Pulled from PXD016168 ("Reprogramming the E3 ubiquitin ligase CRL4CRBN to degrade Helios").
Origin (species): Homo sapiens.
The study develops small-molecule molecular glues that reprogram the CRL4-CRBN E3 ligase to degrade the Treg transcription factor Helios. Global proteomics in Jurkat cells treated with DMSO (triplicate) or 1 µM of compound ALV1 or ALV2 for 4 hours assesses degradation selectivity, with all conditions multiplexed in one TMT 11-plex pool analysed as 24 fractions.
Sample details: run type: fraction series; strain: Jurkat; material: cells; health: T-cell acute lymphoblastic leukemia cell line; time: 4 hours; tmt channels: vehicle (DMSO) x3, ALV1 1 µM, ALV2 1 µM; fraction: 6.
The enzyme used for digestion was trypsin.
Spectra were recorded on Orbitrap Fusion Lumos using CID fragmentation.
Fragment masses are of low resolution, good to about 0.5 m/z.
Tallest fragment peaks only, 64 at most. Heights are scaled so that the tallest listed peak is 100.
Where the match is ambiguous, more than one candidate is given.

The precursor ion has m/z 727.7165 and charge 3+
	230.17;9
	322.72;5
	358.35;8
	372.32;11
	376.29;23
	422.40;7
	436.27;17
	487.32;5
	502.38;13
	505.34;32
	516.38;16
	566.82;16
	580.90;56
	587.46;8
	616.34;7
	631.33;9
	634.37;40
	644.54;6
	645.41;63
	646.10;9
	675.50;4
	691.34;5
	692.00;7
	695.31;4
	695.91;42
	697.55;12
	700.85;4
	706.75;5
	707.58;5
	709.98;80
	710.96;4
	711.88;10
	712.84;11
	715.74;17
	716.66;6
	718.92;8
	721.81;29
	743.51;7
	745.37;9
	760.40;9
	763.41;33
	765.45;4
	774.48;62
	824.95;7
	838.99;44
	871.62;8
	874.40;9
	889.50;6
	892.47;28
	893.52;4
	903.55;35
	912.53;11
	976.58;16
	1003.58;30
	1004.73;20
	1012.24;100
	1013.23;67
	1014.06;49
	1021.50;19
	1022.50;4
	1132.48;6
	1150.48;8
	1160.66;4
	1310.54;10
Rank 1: (tmt)-K(tmt)GVQC(cam)EEEEEEK(tmt) (high)
Modifications: a TMT 6/10/11-plex tag on the N-terminus, a TMT 6/10/11-plex tag on K1, carbamidomethylation on C5 and a TMT 6/10/11-plex tag on K12; Formula: C83[13C]12H156N19[15N]3O33S; Monoisotopic mass: 2180.1239 Da; Mass error: +1.7 ppm; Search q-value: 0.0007; Protein match: Gephyrin (GPHN, Q9NQX3); Protein's organism: Homo sapiens; Precursor neutral mass: 2180.128 Da
Fragment ions:
	230.17;9 "?"
	322.72;5 "b2^2"
	358.35;8 "y1-18"
	372.32;11 "b3^2"
	376.29;23 "y1"
	422.40;7 "?"
	436.27;17 "b4^2"
	487.32;5 "y2-18"
	502.38;13 "y6-18^2"
	505.34;32 "y2"
	516.38;16 "b5^2"
	566.82;16 "y7-18^2"
	580.90;56 "b6^2"
	587.46;8 "b1"
	616.34;7 "y3-18"
	631.33;9 "?"
	634.37;40 "y3"
	644.54;6 "b2"
	645.41;63 "b7^2"
	646.10;9 "?"
	675.50;4 "?"
	691.34;5 "?"
	692.00;7 "?"
	695.31;4 "?"
	695.91;42 "?"
	697.55;12 "?"
	700.85;4 "b8-18^2"
	706.75;5 "?"
	707.58;5 "?"
	709.98;80 "b8^2"
	710.96;4 "?"
	711.88;10 "?"
	712.84;11 "?"
	715.74;17 "?"
	716.66;6 "?"
	718.92;8 "?"
	721.81;29 "p-18^3"
	743.51;7 "b3"
	745.37;9 "y4-18"
	760.40;9 "y10-18^2"
	763.41;33 "y4"
	765.45;4 "b9-18^2"
	774.48;62 "b9^2"
	824.95;7 "?"
	838.99;44 "b10^2"
	871.62;8 "b4"
	874.40;9 "y5-18"
	889.50;6 "?"
	892.47;28 "y5"
	893.52;4 "y5+i"
	903.55;35 "b11^2"
	912.53;11 "?"
	976.58;16 "?"
	1003.58;30 "a5 or y6-18"
	1004.73;20 "?"
	1012.24;100 "?"
	1013.23;67 "?"
	1014.06;49 "?"
	1021.50;19 "y6"
	1022.50;4 "y6+i"
	1132.48;6 "y7-18"
	1150.48;8 "y7"
	1160.66;4 "b6"
	1310.54;10 "y8"